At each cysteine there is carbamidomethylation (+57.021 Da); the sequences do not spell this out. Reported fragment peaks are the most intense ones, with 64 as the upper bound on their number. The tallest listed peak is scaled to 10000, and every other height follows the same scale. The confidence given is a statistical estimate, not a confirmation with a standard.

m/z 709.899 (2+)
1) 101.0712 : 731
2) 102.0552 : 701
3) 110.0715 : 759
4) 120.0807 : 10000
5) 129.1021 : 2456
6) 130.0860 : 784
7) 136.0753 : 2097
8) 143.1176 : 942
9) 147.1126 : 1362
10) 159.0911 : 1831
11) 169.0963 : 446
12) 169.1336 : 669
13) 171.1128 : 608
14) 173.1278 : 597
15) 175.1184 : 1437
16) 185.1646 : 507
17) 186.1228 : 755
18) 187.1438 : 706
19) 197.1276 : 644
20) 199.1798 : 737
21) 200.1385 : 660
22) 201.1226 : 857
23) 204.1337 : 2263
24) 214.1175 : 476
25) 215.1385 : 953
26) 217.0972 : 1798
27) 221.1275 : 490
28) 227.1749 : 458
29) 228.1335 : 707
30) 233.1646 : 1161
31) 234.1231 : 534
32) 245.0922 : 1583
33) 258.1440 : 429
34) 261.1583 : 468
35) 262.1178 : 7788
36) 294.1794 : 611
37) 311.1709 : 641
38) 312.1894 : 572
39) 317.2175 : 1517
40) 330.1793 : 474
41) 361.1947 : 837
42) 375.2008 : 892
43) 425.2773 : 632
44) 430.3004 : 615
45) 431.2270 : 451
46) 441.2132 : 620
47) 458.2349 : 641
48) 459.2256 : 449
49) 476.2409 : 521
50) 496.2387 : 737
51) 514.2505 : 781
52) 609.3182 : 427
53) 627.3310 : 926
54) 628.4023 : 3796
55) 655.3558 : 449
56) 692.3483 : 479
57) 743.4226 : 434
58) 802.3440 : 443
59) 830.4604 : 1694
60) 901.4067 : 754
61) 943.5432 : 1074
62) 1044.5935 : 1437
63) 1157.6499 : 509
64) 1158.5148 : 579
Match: FNLTLSDPTLIGK
Probability: 0.99
Formula: C65H107N15O20
Calculated monoisotopic mass: 1417.7817 Da
Explained intensity: 68%
Protein's organism: Phaeodactylum tricornutum
Neutral mass: 1417.783 Da
Order taken from the database: F1-N2, P8-T9
What each peak is: 120.0807 -> imm(F), 262.1178 -> b2+, 628.4023 -> y6+, 129.1021 -> y1-H2O+, 204.1337 -> y2+, 830.4604 -> y8+, 245.0922 -> b2-NH3+, 317.2175 -> y3+, 1044.5935 -> y10+, 147.1126 -> y1+, 943.5432 -> y9+, 215.1385 -> LT internal, 143.1176 -> IG-CO internal, 375.2008 -> b3+, 201.1226 -> LS internal, 130.0860 -> y1-NH3+, 186.1228 -> y2-H2O+, 199.1798 -> LI-CO internal, 228.1335 -> NL internal, 187.1438 -> LT-CO internal, 200.1385 -> NL-CO internal, 197.1276 -> LT-H2O internal, 458.2349 -> b4-H2O+, 425.2773 -> PTLI internal, 430.3004 -> y4+, 294.1794 -> PTL-H2O internal, 171.1128 -> IG internal, 173.1278 -> LS-CO internal, 312.1894 -> PTL internal, 234.1231 -> a2+, 227.1749 -> LI internal, 459.2256 -> b4-NH3+, 743.4226 -> y7+

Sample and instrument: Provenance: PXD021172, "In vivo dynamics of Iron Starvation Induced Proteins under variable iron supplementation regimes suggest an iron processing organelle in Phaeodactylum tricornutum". Sample source (organism): Phaeodactylum tricornutum. The sample: material: cells. Peptides were generated by digestion with trypsin. Instrument used: Q Exactive Plus.